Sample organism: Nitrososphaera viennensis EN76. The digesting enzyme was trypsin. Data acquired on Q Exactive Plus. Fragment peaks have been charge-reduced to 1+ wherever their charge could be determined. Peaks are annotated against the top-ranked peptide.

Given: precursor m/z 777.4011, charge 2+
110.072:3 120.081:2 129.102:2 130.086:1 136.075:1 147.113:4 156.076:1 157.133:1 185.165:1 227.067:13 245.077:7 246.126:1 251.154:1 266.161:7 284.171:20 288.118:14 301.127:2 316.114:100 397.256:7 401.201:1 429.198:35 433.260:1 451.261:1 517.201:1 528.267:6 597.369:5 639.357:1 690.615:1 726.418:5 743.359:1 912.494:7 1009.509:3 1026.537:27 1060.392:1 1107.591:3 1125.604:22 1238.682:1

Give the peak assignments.
110.072  imm(H)
129.102  y1-H2O
130.086  y1-NH3
147.113  y1
227.067  b2-H2O
245.077  b2
266.161  y2-H2O
284.171  y2
288.118  a3
301.127  internal-NW
316.114  b3
397.256  y3
401.201  a4
429.198  b4
517.201  internal-NWES
528.267  b5
597.369  y5
726.418  y6
912.494  y7
1009.509  y8-NH3
1026.537  y8
1107.591  y9-H2O
1125.604  y9
1238.682  y10

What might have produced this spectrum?
[+42.0106]-SDAIVNWESIIHK
P(correct): 99%
Alternative assignments: none

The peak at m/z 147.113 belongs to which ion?
For m/z 147.113, the assignment is y1: the last residue (K), charge 1+.